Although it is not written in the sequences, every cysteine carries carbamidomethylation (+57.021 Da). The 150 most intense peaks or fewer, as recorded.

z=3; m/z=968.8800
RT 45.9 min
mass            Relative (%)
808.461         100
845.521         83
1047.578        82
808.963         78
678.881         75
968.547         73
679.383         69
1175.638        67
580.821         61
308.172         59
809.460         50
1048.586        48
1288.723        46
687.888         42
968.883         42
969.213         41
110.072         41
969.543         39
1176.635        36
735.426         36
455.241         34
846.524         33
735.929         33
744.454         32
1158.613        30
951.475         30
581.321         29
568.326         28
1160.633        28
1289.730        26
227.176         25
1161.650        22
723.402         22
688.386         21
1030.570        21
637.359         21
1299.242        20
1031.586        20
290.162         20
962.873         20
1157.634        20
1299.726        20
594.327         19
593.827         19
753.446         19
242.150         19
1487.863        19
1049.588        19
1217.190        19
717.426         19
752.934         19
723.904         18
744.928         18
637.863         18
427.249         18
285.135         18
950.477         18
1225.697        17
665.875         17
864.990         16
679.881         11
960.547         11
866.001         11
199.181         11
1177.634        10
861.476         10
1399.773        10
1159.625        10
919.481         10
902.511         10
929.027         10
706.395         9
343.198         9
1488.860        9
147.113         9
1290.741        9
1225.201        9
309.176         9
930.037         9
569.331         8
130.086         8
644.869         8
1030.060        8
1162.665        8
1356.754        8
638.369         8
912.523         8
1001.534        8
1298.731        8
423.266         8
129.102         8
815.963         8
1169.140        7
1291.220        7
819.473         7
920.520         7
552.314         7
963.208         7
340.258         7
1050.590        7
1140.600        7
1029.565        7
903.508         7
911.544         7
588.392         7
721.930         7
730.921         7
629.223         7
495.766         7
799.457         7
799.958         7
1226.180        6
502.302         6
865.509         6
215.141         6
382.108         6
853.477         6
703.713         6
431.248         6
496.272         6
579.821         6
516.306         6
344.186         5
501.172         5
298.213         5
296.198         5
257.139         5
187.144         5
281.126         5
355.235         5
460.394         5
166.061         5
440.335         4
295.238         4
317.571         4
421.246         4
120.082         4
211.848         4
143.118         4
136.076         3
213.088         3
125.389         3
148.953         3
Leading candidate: VAHFIHRGIELTLQIQSDTGVRATLK isolated at M+1
Confidence: probable
Lower-ranked matches: -
Modified residues: none | Chemical formula: C129H215N39O37 | Calculated monoisotopic mass: 2902.6141 Da | Bonds covered: 16 of 25 | Source protein: Serine hydroxymethyltransferase, cytosolic (SHMT1, P34896) | Precursor neutral mass: 2903.618 Da (M+1 peak) | Residues the ladder does not order: V1-H3, H6-R7, G8-I9, T19-V21, R22-L25
Annotated peaks:
m/z 110.072: Imm-H
m/z 120.082: Imm-F
m/z 129.102: y1-H2O+
m/z 130.086: y1-NH3+
m/z 143.118: a2+
m/z 147.113: y1+
m/z 187.144: int LT-CO
m/z 215.141: int LT
m/z 242.150: int LQ
m/z 257.139: int HF-CO
m/z 285.135: int HF
m/z 290.162: b3-H2O+
m/z 308.172: b3+
m/z 309.176: b3+ M+1
m/z 343.198: int TLQ
m/z 344.186: b6-H2O++
m/z 355.235: int LQI
m/z 423.266: y8++
m/z 427.249: a4+
m/z 431.248: b7++
m/z 455.241: b4+
m/z 516.306: b9++
m/z 568.326: b5+
m/z 569.331: b5+ M+1
m/z 580.821: b10++
m/z 581.321: b10++ M+1
m/z 588.392: y5+
m/z 637.359: b11++
m/z 637.863: b11++ M+1
m/z 638.369: b11++ M+2
m/z 644.869: y12++
m/z 678.881: b12-H2O++
m/z 679.383: b12-H2O++ M+1
m/z 679.881: b12-H2O++ M+2
m/z 687.888: b12++
m/z 688.386: b12++ M+1
m/z 735.426: b13-H2O++
m/z 735.929: b13-H2O++ M+1
m/z 799.457: b14-H2O++
m/z 799.958: b14-H2O++ M+1
m/z 808.461: b14++
m/z 808.963: b14++ M+1
m/z 809.460: b14++ M+2
m/z 815.963: y15++
m/z 845.521: y8+
m/z 846.524: y8+ M+1
m/z 861.476: b7+
m/z 864.990: b15++
m/z 920.520: b16-NH3++
m/z 929.027: b16++
m/z 960.547: y9+
m/z 962.873: precursor-NH3+++
m/z 963.208: precursor-NH3+++ M+1
m/z 968.547: precursor+++
m/z 968.883: precursor+++ M+1
m/z 969.213: precursor+++ M+2
m/z 969.543: precursor+++ M+3
m/z 1029.565: y10-H2O+
m/z 1030.570: y10-NH3+
m/z 1031.586: b9+
m/z 1047.578: y10+
m/z 1048.586: y10+ M+1
m/z 1049.588: y10+ M+2
m/z 1050.590: y10+ M+3
m/z 1157.634: y11-H2O+
m/z 1158.613: b21++
m/z 1160.633: b10+
m/z 1175.638: y11+
m/z 1176.635: y11+ M+1
m/z 1177.634: y11+ M+2
m/z 1225.201: y22++
m/z 1225.697: y22++ M+1
m/z 1288.723: y12+
m/z 1289.730: y12+ M+1
m/z 1290.741: y12+ M+2
m/z 1298.731: y23++
m/z 1299.242: y23++ M+1
m/z 1356.754: b12-H2O+
m/z 1399.773: y13-NH3+
m/z 1487.863: b13+
m/z 1488.860: b13+ M+1

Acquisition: The sample was prepared from Homo sapiens. Digestion protease: trypsin. Fragmented by HCD.